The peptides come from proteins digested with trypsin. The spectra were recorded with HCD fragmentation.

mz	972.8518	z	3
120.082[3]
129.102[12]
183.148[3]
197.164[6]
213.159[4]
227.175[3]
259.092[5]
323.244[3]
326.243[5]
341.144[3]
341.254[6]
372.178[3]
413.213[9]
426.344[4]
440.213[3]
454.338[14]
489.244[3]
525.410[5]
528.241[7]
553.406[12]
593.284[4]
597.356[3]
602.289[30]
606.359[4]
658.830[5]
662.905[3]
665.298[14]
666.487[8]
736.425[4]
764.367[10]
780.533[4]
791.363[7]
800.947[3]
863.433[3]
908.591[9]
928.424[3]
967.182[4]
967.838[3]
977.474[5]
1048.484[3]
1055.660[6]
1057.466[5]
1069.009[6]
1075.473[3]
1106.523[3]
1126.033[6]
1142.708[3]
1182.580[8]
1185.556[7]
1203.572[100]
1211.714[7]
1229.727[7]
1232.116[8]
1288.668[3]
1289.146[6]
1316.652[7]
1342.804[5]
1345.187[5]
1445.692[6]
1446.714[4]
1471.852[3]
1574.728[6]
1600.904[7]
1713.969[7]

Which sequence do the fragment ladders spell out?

The precursor appears at m/z 972.8518 with charge 3+; its neutral mass is 2915.534 Da.

Take water plus a proton (19.018) as the start and read the y series from the C-terminus:
y(n) 413.213: +394.195 = a gap (residues unknown)
y(n) 528.241: +115.028 = D
y(n) 665.298: +137.057 = H
y(n) 764.367: +99.069 = V
y(n) 863.433: +99.066 = V
y(n) 977.474: +114.041 = N
y(n) 1106.523: +129.049 = E
y(n) 1203.572: +97.049 = P
y(n) 1316.652: +113.080 = L/I
y(n) 1445.692: +129.040 = E
y(n) 1574.728: +129.036 = E
The last y ion falls 1341.81 short of MH+, which corresponds to a gap (residues unknown)

b series (read from the N-terminus; start 1.007, a proton):
b(n) 341.254: +340.247 = a gap (residues unknown)
b(n) 454.338: +113.084 = L/I
b(n) 553.406: +99.068 = V
b(n) 666.487: +113.081 = L/I
b(n) 780.533: +114.046 = N
b(n) 908.591: +128.058 = maybe Q, or A + G; order not shown
b(n) 1055.660: +147.069 = F
b(n) 1229.727: +174.067 = maybe S + S
b(n) 1342.804: +113.077 = L/I
b(n) 1471.852: +129.048 = E
b(n) 1600.904: +129.052 = E
b(n) 1713.969: +113.065 = L/I

Partial sequence: {340.247}LVLN{128.058}F{174.067}LEELPENVVHD{394.195}. Mass does not tell L from I, so L stands for either.

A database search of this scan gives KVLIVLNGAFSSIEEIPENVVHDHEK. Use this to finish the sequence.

340.247 Da is KVL, whose residues add up to 340.247.
128.058 Da is GA, whose residues add up to 128.059.
174.067 Da is SS, whose residues add up to 174.064.
394.195 Da is HEK, whose residues add up to 394.196.
Whole peptide: calculated 2915.539 Da, measured 2915.534.

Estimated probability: 99%
Ion assignments: 120.082 [imm F], 129.102 [y1-H2O], 213.159 [int(VL)], 227.175 [int(LI)], 259.092 [int(EE)], 323.244 [b3-H2O], 326.243 [int(VLI)], 341.144 [int(PEN)], 341.254 [b3], 372.178 [int(IEE)], 413.213 [y3], 426.344 [a4], 440.213 [int(PENV)], 454.338 [b4], 489.244 [y8^2], 525.410 [a5], 528.241 [y4], 553.406 [b5], 593.284 [y10-H2O^2], 602.289 [y10^2], 606.359 [b12-H2O^2], 658.830 [y11^2], 662.905 [b13-H2O^2], 665.298 [y5], 666.487 [b6], 736.425 [b14^2], 764.367 [y6], 780.533 [b7], 800.947 [b15^2], 863.433 [y7], 908.591 [b9], 967.182 [precursor-NH3^3], 977.474 [y8], 1055.660 [b10], 1069.009 [y19^2], 1106.523 [y9], 1126.033 [y20^2], 1182.580 [y21^2], 1185.556 [y10-H2O], 1203.572 [y10], 1211.714 [b12-H2O], 1229.727 [b12], 1232.116 [y22^2], 1316.652 [y11], 1342.804 [b13], 1345.187 [y24^2], 1445.692 [y12], 1471.852 [b14], 1574.728 [y13], 1600.904 [b15], 1713.969 [b16]